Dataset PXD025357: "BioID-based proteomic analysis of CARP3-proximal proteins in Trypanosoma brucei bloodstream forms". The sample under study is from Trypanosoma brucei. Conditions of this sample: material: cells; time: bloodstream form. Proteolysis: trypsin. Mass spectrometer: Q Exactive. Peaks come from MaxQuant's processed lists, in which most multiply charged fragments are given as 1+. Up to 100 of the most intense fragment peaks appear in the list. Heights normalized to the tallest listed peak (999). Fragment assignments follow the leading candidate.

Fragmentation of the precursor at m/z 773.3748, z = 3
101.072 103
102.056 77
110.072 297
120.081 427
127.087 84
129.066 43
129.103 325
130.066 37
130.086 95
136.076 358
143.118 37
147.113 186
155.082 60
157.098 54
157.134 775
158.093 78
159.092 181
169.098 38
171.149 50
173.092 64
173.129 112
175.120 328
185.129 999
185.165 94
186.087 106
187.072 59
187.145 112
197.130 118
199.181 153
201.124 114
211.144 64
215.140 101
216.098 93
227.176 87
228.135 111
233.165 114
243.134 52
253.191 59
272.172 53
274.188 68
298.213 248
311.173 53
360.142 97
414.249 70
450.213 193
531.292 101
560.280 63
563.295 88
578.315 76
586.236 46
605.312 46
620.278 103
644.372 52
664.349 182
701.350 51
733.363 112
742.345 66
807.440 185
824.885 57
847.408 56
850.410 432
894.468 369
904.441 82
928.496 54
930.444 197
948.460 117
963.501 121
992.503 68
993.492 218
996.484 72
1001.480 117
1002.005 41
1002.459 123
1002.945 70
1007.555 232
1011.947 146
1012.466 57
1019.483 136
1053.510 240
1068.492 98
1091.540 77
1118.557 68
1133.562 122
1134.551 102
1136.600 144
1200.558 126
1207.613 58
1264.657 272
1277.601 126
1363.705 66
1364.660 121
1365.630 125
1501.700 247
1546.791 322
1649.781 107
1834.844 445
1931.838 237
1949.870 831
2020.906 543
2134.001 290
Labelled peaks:
y1 147.113
y5 605.312
y8 996.484
y9 1053.510
y10 1200.558
b6 620.278
b7 733.363
b8 847.408
b9 948.460
b10 1019.483
b11 1118.557
y1-18 129.103
y1-17 130.086
b9-18 930.444
b10-18 1001.480
b10-17 1002.459
immonium Q 101.072
immonium E 102.056
immonium H 110.072
immonium F 120.081
immonium Y 136.076
Candidates, best first: {"HAEGPQINTAVFGYDIAQMQK": 0.90}
Formula: C102H156N28O32S
Monoisotopic mass: 2317.1161 Da
Bonds covered: 10 of 20
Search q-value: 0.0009
Species: Trypanosoma brucei
Neutral mass: 2317.103 Da